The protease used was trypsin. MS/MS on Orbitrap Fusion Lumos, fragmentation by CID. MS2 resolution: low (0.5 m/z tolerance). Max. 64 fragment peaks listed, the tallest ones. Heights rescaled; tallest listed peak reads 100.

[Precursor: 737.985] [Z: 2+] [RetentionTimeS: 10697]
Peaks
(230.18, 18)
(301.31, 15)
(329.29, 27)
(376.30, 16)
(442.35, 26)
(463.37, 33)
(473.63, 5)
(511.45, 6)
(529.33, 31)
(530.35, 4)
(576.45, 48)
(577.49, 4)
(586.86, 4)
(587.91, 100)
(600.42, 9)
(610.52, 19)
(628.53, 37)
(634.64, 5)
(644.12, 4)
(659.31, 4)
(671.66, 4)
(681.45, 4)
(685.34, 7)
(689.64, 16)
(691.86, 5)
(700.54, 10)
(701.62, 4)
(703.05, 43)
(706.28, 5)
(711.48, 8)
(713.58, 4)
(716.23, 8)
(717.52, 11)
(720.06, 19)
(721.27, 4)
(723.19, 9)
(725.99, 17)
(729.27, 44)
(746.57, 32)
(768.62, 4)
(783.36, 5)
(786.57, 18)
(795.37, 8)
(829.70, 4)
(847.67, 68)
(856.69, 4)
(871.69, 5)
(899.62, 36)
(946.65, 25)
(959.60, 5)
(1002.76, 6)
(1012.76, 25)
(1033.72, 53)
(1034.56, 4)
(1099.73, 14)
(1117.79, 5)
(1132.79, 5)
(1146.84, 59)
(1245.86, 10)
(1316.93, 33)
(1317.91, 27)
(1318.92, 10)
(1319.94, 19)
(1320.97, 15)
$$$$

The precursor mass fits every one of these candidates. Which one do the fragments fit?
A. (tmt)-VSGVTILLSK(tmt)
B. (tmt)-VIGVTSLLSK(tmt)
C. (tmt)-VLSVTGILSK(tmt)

It's C: (tmt)-VLSVTGILSK(tmt). Matching b and y ions: 13 for A, 12 for B and 19 for C.

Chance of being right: 0.99
Assignments: 301.31 is a1+, 329.29 is b1+, 376.30 is y1+, 442.35 is b2+, 463.37 is y2+, 511.45 is b3-H2O+, 529.33 is b3+, 530.35 is b3+ M+1, 576.45 is y3+, 577.49 is y3+ M+1, 600.42 is a4+, 610.52 is b4-H2O+, 628.53 is b4+, 671.66 is y4-H2O+, 689.64 is y4+, 711.48 is b5-H2O+, 729.27 is p-H2O++, 746.57 is y5+, 768.62 is b6-H2O+, 786.57 is b6+, 829.70 is y6-H2O+, 847.67 is y6+, 871.69 is a7+, 899.62 is b7+, 946.65 is y7+, 1012.76 is b8+, 1033.72 is y8+, 1034.56 is y8+ M+1, 1099.73 is b9+, 1146.84 is y9+